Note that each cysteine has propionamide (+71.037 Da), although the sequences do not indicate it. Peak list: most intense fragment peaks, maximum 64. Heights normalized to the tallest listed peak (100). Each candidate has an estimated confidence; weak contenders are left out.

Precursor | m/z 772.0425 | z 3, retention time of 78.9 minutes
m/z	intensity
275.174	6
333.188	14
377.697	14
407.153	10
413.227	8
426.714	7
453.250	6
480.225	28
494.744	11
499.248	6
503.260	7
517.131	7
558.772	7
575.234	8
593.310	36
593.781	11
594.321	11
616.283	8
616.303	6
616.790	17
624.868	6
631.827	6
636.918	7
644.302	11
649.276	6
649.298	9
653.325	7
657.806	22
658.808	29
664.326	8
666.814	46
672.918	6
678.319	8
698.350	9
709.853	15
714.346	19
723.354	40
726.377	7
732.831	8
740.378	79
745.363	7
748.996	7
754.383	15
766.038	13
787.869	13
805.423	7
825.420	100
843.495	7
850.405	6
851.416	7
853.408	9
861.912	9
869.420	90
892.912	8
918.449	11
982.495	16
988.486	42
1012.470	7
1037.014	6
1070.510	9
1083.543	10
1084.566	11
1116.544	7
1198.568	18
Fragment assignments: y3 at 333.188, b7++ at 377.697, internal YQD at 407.153, y4 at 480.225, b9++ at 494.744, b10++ at 558.772, y5 at 593.310, b11++ at 616.283, b12-H2O++ at 657.806, b12++ at 666.814, b13-H2O++ at 714.346, b13++ at 723.354, y6 at 740.378, y12++ at 745.363, b7 at 754.383, precursor-H2O+++ at 766.038, b14++ at 787.869, y7-CH4SO at 805.423, b8 at 825.420, y7-H2O at 851.416, y7 at 869.420, y8 at 982.495, b9 at 988.486, b19++ at 1070.510, y9 at 1083.543, b10 at 1116.544, y10 at 1198.568
Rank 1: LRPDANSAYQDTLEFLM(+15.99)ASR
Probability correct: 99%
PTMs: oxidation on M17; Elemental formula: C99H156N28O34S; Monoisotopic mass: 2313.1059 Da; Error: -0.1 ppm; Bonds covered: 12 of 19; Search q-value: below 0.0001; Source protein: FERM, ARHGEF and pleckstrin domain-containing protein 1 (FARP1, Q9Y4F1); Position in protein: 280-299; Protein's organism: Homo sapiens; Precursor neutral mass: 2313.106 Da

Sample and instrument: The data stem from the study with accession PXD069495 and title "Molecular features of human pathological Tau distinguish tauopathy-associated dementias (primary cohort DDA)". The sample was obtained from Homo sapiens. Recorded for this sample: material: cerebral cortex; clinical group: chronic traumatic encephalopathy; extract: sarkosyl-insoluble fraction. Proteins were cut into peptides with trypsin. Recorded on timsTOF Pro.